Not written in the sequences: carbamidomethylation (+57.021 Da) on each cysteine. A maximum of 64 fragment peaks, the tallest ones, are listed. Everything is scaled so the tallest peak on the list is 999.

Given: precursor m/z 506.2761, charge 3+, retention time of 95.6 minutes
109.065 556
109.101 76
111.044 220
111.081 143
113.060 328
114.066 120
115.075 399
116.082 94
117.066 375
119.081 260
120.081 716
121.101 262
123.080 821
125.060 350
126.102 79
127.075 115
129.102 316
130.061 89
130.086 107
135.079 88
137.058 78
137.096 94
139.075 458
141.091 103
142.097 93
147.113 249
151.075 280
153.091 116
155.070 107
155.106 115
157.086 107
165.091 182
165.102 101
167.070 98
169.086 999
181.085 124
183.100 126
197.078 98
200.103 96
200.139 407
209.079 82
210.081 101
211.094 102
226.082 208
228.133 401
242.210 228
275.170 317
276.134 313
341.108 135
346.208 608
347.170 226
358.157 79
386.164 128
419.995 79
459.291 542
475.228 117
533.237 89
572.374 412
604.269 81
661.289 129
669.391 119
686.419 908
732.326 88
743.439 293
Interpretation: FQAQADAVNLLAGAK
ID confidence: 0.99
Modified residues: none
Molecular formula: C67H109N19O21
Calculated mass: 1515.8045 Da
Precursor error: +1.3 ppm
Matched intensity: 38%
Cleavages seen: 11 of 14
From protein: 26S proteasome non-ATPase regulatory subunit 4 homolog (CHLRE_16g663500v5, A0A2K3CTP8)
Protein positions: 24-38
Species: Chlamydomonas reinhardtii
Precursor neutral mass: 1515.806 Da
Order not shown by the fragments: F1-Q2, A5-D6, G13-A14
Peak identities:
ion	m/z
F immonium	120.081
y_1-H2O+	129.102
y_1-NH3+	130.086
y_1+	147.113
int. AGA	200.103
y_2-H2O+	200.139
y_3+	275.170
b_2+	276.134
y_4+	346.208
b_3+	347.170
int. AQAD	386.164
y_5+	459.291
b_4+	475.228
y_6+	572.374
b_6+	661.289
y_7-NH3+	669.391
y_7+	686.419
b_7+	732.326

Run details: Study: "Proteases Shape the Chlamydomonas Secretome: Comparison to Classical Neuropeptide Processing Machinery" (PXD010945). The sample was obtained from Chlamydomonas reinhardtii. Enzyme: trypsin. Instrument for these spectra: Orbitrap Fusion.